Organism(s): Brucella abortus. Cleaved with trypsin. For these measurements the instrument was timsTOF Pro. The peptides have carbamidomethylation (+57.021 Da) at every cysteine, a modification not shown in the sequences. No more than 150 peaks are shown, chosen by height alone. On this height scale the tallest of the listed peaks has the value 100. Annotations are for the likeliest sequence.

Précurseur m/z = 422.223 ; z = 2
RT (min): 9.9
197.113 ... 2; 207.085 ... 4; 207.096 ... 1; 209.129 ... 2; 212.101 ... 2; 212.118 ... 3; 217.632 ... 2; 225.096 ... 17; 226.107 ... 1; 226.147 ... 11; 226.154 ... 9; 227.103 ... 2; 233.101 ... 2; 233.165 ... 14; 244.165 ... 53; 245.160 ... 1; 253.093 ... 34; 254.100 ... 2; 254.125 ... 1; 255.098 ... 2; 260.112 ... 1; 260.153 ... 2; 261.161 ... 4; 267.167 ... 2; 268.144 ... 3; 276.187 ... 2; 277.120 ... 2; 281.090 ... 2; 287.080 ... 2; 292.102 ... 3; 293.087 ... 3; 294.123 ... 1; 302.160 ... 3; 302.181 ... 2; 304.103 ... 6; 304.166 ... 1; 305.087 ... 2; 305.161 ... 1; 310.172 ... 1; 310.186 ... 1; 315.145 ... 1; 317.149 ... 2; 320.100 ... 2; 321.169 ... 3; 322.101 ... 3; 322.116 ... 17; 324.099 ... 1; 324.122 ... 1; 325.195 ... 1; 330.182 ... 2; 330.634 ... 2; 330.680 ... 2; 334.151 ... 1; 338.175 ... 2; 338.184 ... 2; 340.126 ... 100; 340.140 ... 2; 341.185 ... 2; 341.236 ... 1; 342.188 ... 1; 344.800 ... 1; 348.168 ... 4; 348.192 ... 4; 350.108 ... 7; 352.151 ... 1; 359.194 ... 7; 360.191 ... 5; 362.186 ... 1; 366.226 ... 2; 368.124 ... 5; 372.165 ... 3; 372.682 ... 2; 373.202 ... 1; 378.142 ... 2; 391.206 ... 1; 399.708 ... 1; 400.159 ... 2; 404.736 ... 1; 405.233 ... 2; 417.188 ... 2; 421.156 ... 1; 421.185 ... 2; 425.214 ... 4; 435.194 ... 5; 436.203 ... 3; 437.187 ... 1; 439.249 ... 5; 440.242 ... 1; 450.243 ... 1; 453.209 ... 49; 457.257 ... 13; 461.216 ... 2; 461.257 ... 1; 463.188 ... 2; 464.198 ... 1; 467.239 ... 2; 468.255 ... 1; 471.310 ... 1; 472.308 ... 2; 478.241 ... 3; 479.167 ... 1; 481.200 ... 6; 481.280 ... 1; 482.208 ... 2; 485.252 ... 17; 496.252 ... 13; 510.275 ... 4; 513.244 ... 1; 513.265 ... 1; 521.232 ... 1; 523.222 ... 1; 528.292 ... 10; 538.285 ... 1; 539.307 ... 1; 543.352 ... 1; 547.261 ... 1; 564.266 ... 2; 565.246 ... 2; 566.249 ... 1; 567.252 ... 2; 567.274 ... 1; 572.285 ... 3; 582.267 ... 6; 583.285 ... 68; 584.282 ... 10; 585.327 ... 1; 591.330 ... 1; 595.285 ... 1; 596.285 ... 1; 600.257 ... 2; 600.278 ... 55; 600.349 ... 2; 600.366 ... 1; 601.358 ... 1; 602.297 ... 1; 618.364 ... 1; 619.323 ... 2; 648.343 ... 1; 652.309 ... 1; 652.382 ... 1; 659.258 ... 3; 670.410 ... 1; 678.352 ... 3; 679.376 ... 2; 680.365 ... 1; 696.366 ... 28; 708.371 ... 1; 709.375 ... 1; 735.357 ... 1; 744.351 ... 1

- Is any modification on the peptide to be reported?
  None to report.

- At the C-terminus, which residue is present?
  K, lysine.

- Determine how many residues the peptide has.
  Its length is 7 residues.

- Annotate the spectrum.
  y2 +PK (244.165), y3 +D (359.194), y4 +H (496.252), y5 +S (583.285), y6 +L (696.366), b2 +FL (261.161), b3 +S (348.192), b4 +H (485.252), b5 +D (600.278), y2-H2O (226.154), y3-H2O (341.185), y4-H2O (478.241), y6-H2O (678.352), b3-H2O (330.182), b4-H2O (467.239), b5-H2O (582.267), a2 (233.165), a4 (457.257), a5 (572.285), internal-SHD-H2O (322.116), internal-LSH (338.184), internal-SHD (340.126), internal-LSHD (453.209)

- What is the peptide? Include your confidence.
  - FLSHDPK - high, 99%

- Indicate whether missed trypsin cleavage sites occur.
  Missed sites: 0.